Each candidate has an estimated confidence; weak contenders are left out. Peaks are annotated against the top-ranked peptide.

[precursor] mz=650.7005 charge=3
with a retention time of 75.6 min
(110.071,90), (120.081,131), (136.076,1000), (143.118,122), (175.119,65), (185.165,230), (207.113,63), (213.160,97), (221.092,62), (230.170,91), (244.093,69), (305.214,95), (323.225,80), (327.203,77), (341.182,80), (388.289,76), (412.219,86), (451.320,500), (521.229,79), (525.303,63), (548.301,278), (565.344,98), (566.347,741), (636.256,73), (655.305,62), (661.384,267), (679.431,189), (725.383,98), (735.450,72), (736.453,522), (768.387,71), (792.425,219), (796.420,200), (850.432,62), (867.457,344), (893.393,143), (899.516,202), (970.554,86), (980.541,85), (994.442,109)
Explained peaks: 136.08 Imm-Y; 566.35 y2; 736.45 y4; 451.32 y1; 867.46 b9; 185.17 a2; 899.52 y5; 796.42 b8; 679.43 y3; 725.38 b7; 213.16 b2; 305.21 tag ion; 412.22 int(PTAAA); 970.55 y6; 980.54 b10; 341.18 int(PTAA); 327.20 b3; 244.09 int(NE); 525.30 int(PTAAAL); 850.43 b9-NH3; 221.09 int(YG)
First choice: VINEPTAAALAYGLDK(tmtpro)
Conf.: 99%
Modifications: a TMTpro tag on K16
Theoretical neutral mass: 1949.0794 Da
Precursor mass error: +0.1 ppm
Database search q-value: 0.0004
Protein: Stress-70 protein, mitochondrial (Hspa9, P48721)
Position in protein: 219-234
Protein's organism: Rattus norvegicus
Stretches of unproven order: V1-I2, E4-A7

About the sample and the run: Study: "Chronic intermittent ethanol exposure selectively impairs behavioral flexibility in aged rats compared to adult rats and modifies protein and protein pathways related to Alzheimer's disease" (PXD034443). This one is from Rattus norvegicus. The sample: material: hippocampus; time: young adult (8 weeks old at start); tmt mix: ethanol gavage and water gavage rats; fraction: 22. Enzyme used for proteolysis: trypsin. MS instrument: Q Exactive HF.